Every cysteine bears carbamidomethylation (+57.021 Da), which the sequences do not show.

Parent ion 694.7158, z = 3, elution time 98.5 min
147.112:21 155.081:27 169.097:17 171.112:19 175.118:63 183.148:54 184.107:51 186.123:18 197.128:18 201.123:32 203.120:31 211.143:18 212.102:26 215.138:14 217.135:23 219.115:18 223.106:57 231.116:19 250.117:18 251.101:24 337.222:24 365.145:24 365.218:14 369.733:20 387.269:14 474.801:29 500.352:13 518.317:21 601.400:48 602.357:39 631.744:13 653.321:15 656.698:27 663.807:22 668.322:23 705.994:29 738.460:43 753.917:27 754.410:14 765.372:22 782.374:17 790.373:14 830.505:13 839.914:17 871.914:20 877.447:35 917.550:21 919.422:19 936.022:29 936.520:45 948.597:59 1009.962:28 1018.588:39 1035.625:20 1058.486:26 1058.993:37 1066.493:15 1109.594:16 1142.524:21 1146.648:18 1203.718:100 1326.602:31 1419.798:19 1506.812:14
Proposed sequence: NPPGPISSEPASPLHTIVIR
Estimated probability: 0.99
PTMs: none
Formula: C93H152N26O28
Precursor error: -0.7 ppm
Matched intensity: 53%
Cleavages seen: 12 of 19
Protein: SLIT-ROBO Rho GTPase-activating protein 3 (Srgap3, Q812A2)
Protein positions: 1000-1019
Organism: Mus musculus
Order not shown by the fragments: P3-I6, S8-E9, P10-A11, P13-L14, V18-I19
Identified fragments: 175.118 y1 | 387.269 y3 | 500.352 y4 | 601.400 y5 | 738.460 y6 | 369.733 y6 2+ | 948.597 y8 | 474.801 y8 2+ | 1035.625 y9 | 518.317 y9 2+ | 1203.718 y11 | 602.357 y11 2+ | 1419.798 y13 | 1506.812 y14 | 753.917 y14 2+ | 936.022 y18 2+ | 656.698 y19 3+ | 212.102 b2 | 839.914 b17-NH3 2+ | 184.107 a2 | 155.081 internal PG | 169.097 internal PA | 183.148 internal PI-CO | 197.128 internal TI-H2O | 201.123 internal IS | 211.143 internal PI | 215.138 internal TI | 365.218 internal PGPI | 936.520 y18 2+ M+1

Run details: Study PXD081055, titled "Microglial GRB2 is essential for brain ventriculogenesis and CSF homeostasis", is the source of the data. Sampled organism(s): Mus musculus. Sample conditions: material: whole brain; genotype: wild type (Grb2 fl/fl control). Peptides were produced with trypsin as the protease. Mass spectrometer: Q Exactive Plus. Fragmentation method: HCD.